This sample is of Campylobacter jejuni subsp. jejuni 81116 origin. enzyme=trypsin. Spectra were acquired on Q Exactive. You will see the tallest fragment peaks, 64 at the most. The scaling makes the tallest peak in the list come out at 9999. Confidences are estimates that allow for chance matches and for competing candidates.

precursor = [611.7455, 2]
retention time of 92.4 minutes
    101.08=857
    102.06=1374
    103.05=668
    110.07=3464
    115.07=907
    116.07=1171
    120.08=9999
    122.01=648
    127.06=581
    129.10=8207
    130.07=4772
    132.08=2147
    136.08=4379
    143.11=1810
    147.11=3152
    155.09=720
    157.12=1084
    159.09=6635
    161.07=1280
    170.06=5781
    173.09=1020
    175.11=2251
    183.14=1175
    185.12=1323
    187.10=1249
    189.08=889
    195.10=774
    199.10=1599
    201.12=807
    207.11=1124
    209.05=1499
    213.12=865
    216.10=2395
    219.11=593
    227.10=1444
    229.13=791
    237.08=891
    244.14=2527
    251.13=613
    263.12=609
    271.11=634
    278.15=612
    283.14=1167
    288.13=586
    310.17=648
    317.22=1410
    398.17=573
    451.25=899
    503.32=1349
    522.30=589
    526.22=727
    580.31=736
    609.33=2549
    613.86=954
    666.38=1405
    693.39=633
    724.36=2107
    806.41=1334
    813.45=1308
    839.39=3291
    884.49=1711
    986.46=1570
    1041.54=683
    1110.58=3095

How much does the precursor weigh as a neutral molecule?
Mass (neutral) 1221.476 Da, computed as (m/z − 1.00728) × 2.

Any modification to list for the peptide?
Yes, specifically methylthio (MMTS) blocking on C1.

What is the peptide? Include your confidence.
1) C(+45.99)SFDDSALYR, very high

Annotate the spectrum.
y4: 522.30
y5: 609.33
y6: 724.36
y7: 839.39
y8: 986.46
a1: 122.01
immonium F: 120.08
immonium Y: 136.08

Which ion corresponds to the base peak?
The signal at m/z 120.08 is annotated immonium F: the immonium ion of phenylalanine.

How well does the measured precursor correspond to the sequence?
The theoretical m/z is 611.7470, which gives an error of -2.4 ppm.

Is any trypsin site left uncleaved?
No.